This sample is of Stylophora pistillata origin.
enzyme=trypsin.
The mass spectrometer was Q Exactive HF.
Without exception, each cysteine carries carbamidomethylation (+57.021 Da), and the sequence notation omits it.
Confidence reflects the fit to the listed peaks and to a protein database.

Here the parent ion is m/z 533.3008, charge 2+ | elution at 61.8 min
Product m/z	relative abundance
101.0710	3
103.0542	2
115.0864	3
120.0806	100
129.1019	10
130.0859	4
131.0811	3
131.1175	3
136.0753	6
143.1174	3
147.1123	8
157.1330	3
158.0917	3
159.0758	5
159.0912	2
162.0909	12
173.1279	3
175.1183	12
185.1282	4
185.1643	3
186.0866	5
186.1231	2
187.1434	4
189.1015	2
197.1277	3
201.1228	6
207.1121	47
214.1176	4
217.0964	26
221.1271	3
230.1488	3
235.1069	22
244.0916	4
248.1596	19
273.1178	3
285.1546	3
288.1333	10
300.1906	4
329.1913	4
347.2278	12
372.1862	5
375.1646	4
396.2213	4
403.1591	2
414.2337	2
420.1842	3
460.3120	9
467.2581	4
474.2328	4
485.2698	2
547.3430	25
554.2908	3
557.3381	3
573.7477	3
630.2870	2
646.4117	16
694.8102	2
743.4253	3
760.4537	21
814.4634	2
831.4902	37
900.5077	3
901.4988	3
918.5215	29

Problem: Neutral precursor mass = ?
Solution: 1064.587 Da; that is (m/z − 1.00728) times 2.

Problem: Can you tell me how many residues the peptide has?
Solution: Residue count: 10.

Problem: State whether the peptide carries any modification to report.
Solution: No, nothing to report.

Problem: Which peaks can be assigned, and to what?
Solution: 147.1123 -> y1; 248.1596 -> y2; 347.2278 -> y3; 460.3120 -> y4; 547.3430 -> y5; 646.4117 -> y6; 760.4537 -> y7; 831.4902 -> y8; 918.5215 -> y9; 235.1069 -> b2; 420.1842 -> b4; 129.1019 -> y1-H2O; 130.0859 -> y1-NH3; 230.1488 -> y2-H2O; 743.4253 -> y7-NH3; 814.4634 -> y8-NH3; 900.5077 -> y9-H2O; 901.4988 -> y9-NH3; 217.0964 -> b2-H2O; 288.1333 -> b3-H2O; 403.1591 -> b4-NH3; 207.1121 -> a2; 131.0811 -> int SA-CO; 158.0917 -> int AN-CO; 159.0758 -> int SA; 173.1279 -> int SL-CO; 186.0866 -> int AN; 186.1231 -> int NV-CO; 201.1228 -> int SL; 214.1176 -> int NV; 273.1178 -> int SAN; 285.1546 -> int ANV; 300.1906 -> int VSL; 372.1862 -> int SANV; 414.2337 -> int NVSL; 120.0806 -> imm. F

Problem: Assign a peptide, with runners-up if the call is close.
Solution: FSANVSLVTK
Confidence: 99%